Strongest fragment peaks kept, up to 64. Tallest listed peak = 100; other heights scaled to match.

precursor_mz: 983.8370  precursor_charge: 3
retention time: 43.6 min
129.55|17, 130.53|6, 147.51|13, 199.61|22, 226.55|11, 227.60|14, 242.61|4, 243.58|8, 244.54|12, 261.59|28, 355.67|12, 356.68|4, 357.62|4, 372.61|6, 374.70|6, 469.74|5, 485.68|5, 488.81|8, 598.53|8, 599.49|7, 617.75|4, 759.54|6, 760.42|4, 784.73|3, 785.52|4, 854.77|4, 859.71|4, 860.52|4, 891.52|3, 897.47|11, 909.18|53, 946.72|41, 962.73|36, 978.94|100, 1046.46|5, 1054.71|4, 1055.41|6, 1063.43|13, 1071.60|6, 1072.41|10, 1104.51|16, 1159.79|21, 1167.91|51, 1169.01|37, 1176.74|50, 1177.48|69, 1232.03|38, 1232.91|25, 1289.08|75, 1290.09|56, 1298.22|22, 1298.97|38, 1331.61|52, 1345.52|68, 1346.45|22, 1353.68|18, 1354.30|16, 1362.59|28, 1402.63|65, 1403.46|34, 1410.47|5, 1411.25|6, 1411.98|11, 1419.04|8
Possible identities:
* ILQNEPLPERLEVNGRESEEENLNK | confident
Chemical formula: C124H205N37O46; Backbone bonds with an ion: 11 of 24; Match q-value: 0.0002; Measured neutral mass: 2948.489 Da; Residues the ladder does not order: N4-E5, P6-L7, P8-E12, V13-E17, S18-E21
Ions assigned: 244.54 [y4++] | 598.53 [b5] | 759.54 [y13++] | 897.47 [b23+++] | 962.73 [y8] | 1071.60 [y18++] | 1176.74 [y20++] | 1232.03 [b21++] | 1289.08 [b22++] | 1298.22 [y22++] | 1345.52 [b23++] | 1362.59 [y23++] | 1402.63 [b24++] | 1419.04 [y24++]

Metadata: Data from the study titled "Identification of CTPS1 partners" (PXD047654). The sample was prepared from Homo sapiens. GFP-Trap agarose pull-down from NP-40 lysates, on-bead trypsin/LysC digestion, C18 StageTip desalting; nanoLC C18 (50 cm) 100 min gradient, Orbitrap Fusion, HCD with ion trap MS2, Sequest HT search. Sample conditions: strain: HEK293T; material: cells; extract: GFP-Trap immunoprecipitate, on-bead tryptic digest. Enzymatic digestion was performed using trypsin. For these measurements the instrument was Orbitrap Fusion and fragmentation was done by HCD. MS2 resolution: low (0.5 m/z tolerance).